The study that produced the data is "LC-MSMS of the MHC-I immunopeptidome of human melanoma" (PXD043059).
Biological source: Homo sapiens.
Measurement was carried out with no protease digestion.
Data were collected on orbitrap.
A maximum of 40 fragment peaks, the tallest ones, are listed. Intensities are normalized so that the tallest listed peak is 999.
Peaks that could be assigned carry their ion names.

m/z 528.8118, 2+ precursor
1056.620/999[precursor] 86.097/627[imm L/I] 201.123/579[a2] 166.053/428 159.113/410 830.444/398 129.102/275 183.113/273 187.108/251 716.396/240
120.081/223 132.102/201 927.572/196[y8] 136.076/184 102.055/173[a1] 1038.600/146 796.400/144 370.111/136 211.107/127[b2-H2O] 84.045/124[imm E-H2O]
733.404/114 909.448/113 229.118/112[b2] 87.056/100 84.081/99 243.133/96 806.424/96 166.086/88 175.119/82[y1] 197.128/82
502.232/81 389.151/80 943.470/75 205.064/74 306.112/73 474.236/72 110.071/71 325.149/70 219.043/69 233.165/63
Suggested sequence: EVRELVVGR, probability 90%
Mods: none | Calculated mass: 1055.6087 Da | Share of listed intensity explained: 38% | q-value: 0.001 | Protein match: Kinesin-like protein KIF1A (KIF1A, Q12756) | Location: 1193-1201 | Neutral mass: 1055.609 Da | Stretches of unproven order: R3-G8